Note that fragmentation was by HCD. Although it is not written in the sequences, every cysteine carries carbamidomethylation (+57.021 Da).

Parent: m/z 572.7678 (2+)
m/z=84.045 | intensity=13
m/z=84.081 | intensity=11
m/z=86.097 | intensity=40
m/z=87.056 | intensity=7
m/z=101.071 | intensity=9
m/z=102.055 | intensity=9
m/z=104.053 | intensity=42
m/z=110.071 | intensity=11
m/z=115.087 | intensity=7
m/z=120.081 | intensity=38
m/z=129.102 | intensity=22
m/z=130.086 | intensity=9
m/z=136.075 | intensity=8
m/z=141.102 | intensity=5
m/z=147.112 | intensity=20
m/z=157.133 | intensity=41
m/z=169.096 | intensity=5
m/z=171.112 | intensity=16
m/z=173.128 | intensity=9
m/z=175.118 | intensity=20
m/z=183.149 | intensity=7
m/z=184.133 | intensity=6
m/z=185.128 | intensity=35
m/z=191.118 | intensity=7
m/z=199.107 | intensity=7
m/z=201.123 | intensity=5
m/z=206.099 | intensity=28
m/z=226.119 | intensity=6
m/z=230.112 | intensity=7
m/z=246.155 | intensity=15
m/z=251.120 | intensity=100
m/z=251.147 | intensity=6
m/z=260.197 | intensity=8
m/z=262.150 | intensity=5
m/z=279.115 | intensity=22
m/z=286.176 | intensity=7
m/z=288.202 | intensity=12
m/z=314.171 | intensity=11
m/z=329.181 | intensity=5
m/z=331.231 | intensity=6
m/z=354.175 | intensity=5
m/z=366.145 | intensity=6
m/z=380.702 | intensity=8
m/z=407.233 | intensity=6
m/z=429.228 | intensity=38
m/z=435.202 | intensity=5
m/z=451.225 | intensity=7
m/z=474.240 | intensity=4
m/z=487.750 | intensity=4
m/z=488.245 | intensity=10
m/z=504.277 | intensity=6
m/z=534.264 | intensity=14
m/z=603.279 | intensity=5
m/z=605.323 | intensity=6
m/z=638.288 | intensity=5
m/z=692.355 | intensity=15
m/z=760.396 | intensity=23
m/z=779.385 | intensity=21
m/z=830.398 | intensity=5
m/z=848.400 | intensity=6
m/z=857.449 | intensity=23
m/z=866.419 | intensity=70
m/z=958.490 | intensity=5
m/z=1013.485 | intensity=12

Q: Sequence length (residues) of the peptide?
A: 10 residues in total.

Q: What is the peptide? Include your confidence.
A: MFSSSTSEIR
ID confidence: secure

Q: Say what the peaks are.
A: 84.045 = immonium E-H2O, 86.097 = immonium L/I, 102.055 = immonium E, 104.053 = immonium M, 120.081 = immonium F, 175.118 = y1, 251.120 = a2, 279.115 = b2, 288.202 = y2, 366.145 = b3, 504.277 = y4, 605.323 = y5, 692.355 = y6, 779.385 = y7, 848.400 = y8-H2O, 866.419 = y8, 1013.485 = y9

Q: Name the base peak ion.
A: The peak at m/z 251.120 comes from a2, that is, the first 2 residues (MF), charge 1+, minus CO.

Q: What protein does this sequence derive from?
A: SWI/SNF-related matrix-associated actin-dependent regulator of chromatin subfamily A containing DEAD/H box 1 (SMARCAD1, Q9H4L7), residues 678 to 687.

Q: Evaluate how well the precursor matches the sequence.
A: Theoretical m/z = 572.7688, thus error = -1.7 ppm.